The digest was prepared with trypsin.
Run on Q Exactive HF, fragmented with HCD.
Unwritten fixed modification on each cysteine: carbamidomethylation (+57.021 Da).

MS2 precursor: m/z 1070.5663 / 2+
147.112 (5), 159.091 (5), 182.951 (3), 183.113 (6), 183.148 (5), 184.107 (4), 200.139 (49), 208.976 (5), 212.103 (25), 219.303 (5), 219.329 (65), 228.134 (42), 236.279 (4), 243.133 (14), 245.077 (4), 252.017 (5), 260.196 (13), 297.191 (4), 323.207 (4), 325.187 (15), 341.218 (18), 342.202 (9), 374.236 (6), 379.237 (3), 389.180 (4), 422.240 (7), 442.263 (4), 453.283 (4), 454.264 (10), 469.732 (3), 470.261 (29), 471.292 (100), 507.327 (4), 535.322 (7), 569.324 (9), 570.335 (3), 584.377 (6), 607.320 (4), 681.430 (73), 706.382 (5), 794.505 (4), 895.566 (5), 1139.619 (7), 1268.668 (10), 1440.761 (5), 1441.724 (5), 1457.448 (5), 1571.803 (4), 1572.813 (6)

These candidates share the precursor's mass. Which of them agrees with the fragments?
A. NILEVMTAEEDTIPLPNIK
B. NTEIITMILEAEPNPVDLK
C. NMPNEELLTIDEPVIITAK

A, NILEVMTAEEDTIPLPNIK. For the b and y ions, the match counts are 16 for A, 2 for B and 1 for C.

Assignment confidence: secure
Matched peaks:
147.112	y1
184.107	internal PN-CO
200.139	a2
212.103	internal PN
228.134	b2
243.133	internal LE
245.077	internal ED
260.196	y2
323.207	b3-H2O
325.187	internal LPN
341.218	b3
342.202	internal LEV
374.236	y3
422.240	internal PLPN
442.263	a4
453.283	y4-H2O
454.264	y4-NH3
470.261	b4
471.292	y4
535.322	internal PLPNI
569.324	b5
584.377	y5
681.430	y6
794.505	y7
895.566	y8
1139.619	y10
1268.668	y11
1440.761	y13
1571.803	y14
1572.813	y14 isotope